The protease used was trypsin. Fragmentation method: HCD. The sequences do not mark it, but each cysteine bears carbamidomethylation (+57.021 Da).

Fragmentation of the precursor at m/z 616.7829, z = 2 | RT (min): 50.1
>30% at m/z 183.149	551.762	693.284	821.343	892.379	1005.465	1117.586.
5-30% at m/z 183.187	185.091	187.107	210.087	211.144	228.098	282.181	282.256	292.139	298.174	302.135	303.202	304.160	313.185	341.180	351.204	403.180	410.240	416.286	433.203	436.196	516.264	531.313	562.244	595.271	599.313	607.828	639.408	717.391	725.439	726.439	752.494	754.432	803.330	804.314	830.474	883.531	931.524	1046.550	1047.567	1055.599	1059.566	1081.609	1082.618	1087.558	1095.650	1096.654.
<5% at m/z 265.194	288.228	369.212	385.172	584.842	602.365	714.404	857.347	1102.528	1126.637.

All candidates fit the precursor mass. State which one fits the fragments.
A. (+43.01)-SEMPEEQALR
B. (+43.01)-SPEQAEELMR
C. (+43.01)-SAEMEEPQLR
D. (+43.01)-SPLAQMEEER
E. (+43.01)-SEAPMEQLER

D fits best.

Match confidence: 99%
Fragment ions: 183.149 (int. PL-CO) | 210.087 (b2-H2O) | 211.144 (int. PL) | 228.098 (b2) | 282.181 (int. PLA) | 304.160 (y2) | 313.185 (a3) | 341.180 (b3) | 410.240 (int. PLAQ) | 433.203 (y3) | 551.762 (y9++) | 562.244 (y4) | 693.284 (y5) | 803.330 (y6-H2O) | 804.314 (y6-NH3) | 821.343 (y6) | 892.379 (y7) | 1005.465 (y8)